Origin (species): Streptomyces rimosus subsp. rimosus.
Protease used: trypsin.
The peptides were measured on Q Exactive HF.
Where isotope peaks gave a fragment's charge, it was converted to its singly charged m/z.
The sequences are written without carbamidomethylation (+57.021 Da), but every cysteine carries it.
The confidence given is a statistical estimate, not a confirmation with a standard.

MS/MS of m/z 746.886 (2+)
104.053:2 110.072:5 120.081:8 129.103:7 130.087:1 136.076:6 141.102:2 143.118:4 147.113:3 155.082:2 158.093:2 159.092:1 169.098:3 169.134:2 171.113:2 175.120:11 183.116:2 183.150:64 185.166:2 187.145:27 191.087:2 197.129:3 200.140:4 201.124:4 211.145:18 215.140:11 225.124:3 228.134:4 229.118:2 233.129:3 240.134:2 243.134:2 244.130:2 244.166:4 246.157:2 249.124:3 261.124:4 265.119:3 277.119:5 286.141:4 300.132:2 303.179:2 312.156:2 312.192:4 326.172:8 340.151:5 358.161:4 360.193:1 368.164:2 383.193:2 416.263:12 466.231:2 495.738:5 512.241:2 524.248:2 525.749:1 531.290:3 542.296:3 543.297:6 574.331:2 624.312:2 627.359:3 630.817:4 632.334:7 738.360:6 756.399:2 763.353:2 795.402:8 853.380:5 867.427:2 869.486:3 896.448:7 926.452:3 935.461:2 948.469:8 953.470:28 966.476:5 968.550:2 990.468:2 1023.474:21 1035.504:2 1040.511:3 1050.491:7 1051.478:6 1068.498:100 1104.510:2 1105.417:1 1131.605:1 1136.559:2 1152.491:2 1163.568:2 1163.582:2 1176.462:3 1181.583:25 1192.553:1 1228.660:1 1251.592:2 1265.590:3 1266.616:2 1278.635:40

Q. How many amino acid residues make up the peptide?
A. Number of residues: 13.

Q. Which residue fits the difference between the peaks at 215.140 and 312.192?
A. Spacing 97.052 -> proline (P), residue mass 97.053.

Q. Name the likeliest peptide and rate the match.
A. {"TLPIN(+0.98)GTYTDLQR": "99%"}

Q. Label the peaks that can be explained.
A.
immonium Y: 136.08
y1-NH3: 158.09
y1: 175.12
LP-CO internal: 183.15
a2: 187.15
b2-H2O: 197.13
IN(+0.98)-CO internal: 201.12
LP internal: 211.15
b2: 215.14
IN(+0.98) internal: 229.12
TY internal: 265.12
IN(+0.98)G internal: 286.14
y2: 303.18
b3: 312.19
PIN(+0.98) internal: 326.17
PIN(+0.98)G internal: 383.19
y3: 416.26
y9-H2O(2+): 525.75
y4: 531.29
y11-H2O(2+): 630.82
y5: 632.33
y6: 795.40
y7: 896.45
y8-H2O: 935.46
y8: 953.47
y9-H2O: 1050.49
y9-NH3: 1051.48
y9: 1068.50
y10-H2O: 1163.57
y10: 1181.58
y11: 1278.64

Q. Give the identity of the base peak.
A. It is y9 at m/z 1068.498: the last 9 residues (NGTYTDLQR), charge 1+.

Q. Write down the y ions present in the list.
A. y1, y2, y3, y4, y5, y6, y7, y8, y9, y10 and y11.

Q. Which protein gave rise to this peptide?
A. Xaa-Pro aminopeptidase (pepPI, A0ABY3Z1R9), residues 320 to 332.